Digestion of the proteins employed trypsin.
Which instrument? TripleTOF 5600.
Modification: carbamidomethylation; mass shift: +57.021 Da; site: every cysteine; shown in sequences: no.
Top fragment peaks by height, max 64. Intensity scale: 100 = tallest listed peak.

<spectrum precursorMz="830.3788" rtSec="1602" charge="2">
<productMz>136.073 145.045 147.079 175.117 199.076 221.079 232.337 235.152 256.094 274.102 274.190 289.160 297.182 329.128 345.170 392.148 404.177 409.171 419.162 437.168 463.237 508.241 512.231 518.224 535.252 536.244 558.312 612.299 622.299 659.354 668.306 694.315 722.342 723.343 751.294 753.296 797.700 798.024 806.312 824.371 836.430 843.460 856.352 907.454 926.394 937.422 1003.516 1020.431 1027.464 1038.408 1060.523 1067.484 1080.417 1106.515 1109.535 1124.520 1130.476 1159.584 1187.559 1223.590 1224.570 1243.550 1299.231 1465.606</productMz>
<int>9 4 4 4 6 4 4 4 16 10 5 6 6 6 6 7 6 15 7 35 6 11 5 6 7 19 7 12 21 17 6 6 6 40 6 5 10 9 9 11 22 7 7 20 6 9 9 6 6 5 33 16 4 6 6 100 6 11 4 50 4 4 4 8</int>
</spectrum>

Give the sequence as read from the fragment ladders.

The neutral mass calculated from the precursor m/z 830.3788 and charge 2+ is 1658.743 Da.

y fragments, read from the C-terminus, starting with one water and one proton (19.018):
y1 175.117: +156.099 = R
y2 274.190: +99.073 = V
y? 622.299: +348.109 = a gap of unknown composition
y? 723.343: +101.044 = T
y? 836.430: +113.087 = L/I
y? 907.454: +71.024 = A
y? 1067.484: +160.030 = C(+57.02)
y? 1124.520: +57.036 = G
y? 1223.590: +99.070 = V
Beyond the last y ion, up to the whole peptide (MH+): 436.16 = a gap of unknown composition

The b ions, taken from the N-terminus, build up from a proton (1.007):
b? 274.102: +273.095 = a mass that would fit C(+57.02) + L/I, or S + W
b? 437.168: +163.066 = Y
b? 536.244: +99.076 = V
b? 753.296: +217.052 = a mass that would fit C(+57.02) + G
b? 937.422: +184.126 = a mass that would fit A + L/I

These steps get as far as [gap 273.095]YVGCALT[gap 348.109]VR, leaving the gaps open. Each L may be isoleucine.

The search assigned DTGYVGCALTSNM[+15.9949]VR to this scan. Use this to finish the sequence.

The gap of 273.095 is DTG, calculated 273.096.
The gap of 348.109 is SNM[+15.9949], calculated 348.110.
Its calculated mass is 1658.739 Da, and the precursor gives 1658.743.

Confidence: 99%
Annotation: immonium Y = 136.073 | y1 = 175.117 | b3-H2O = 256.094 | b3 = 274.102 | y2 = 274.190 | a4 = 409.171 | b4-H2O = 419.162 | b4 = 437.168 | a5 = 508.241 | b5-H2O = 518.224 | b5 = 536.244 | y11^2+ = 612.299 | y5 = 622.299 | y13^2+ = 722.342 | y6 = 723.343 | b7 = 753.296 | b8-H2O = 806.312 | y7 = 836.430 | y8 = 907.454 | b9 = 937.422 | b10-H2O = 1020.431 | y10-CH4SO = 1060.523 | y9 = 1067.484 | y10-H2O = 1106.515 | y10 = 1124.520 | y11-CH4SO = 1159.584 | y11 = 1223.590